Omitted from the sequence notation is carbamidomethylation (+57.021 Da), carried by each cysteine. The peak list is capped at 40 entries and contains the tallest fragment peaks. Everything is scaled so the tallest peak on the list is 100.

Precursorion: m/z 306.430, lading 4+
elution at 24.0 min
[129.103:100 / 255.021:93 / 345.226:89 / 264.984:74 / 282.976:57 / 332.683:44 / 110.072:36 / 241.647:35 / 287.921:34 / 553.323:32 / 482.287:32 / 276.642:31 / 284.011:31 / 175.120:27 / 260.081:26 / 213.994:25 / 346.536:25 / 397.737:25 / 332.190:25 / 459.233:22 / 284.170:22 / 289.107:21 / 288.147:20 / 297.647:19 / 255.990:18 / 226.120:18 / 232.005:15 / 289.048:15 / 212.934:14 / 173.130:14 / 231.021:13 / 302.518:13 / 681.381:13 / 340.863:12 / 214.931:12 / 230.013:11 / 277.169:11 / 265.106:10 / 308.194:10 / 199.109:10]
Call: GKDKLQAHGIR
Posterior probability: 0.90
Mods: none | Matched intensity: 33% | Taxon: Homo sapiens | Measured neutral mass: 1221.691 Da | Residues the ladder does not order: G1-K2, G9-I10
Peak assignments:
- 110.072: Imm-H
- 175.120: y1
- 241.647: y4 2+
- 277.169: y5 2+
- 308.194: y8 3+
- 332.683: y6-NH3 2+
- 345.226: y3
- 346.536: y9 3+
- 397.737: y7 2+
- 482.287: y4
- 553.323: y5
- 681.381: y6

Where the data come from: Source species: Homo sapiens. MS2 fragmentation method: HCD.